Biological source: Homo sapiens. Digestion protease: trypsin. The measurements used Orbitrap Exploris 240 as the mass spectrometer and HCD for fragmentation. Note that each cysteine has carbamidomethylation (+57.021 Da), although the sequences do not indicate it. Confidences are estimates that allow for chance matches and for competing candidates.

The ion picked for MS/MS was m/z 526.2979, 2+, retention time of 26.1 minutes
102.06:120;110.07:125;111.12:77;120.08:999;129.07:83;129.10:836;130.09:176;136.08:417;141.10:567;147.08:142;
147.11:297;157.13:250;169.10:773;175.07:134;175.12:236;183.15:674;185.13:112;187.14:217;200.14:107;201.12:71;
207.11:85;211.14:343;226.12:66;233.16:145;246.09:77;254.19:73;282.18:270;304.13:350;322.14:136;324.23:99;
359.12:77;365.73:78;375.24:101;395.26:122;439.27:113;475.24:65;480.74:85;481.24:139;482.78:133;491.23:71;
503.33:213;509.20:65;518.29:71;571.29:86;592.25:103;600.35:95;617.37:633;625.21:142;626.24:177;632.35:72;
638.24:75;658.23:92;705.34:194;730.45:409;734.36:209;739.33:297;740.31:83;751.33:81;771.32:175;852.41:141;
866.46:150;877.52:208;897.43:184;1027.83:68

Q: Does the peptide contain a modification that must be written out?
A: None to report.

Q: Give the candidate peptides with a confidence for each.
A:
#1 SSFINKVTR (high)

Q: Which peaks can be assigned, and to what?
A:
m/z 120.08: F immonium
m/z 147.08: a2
m/z 175.07: b2
m/z 175.12: y1
m/z 304.13: b3-H2O
m/z 322.14: b3
m/z 365.73: y6²⁺
m/z 375.24: y3
m/z 439.27: y7²⁺
m/z 482.78: y8²⁺
m/z 503.33: y4
m/z 600.35: y5-NH3
m/z 617.37: y5
m/z 730.45: y6
m/z 877.52: y7

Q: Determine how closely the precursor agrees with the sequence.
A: m/z calculated: 526.2984. Resulting error: -0.9 ppm.

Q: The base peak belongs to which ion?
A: m/z 120.08 is assigned as F immonium, that is, the immonium ion of phenylalanine.

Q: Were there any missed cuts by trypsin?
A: Cleavage did not occur after K6; the total is 1.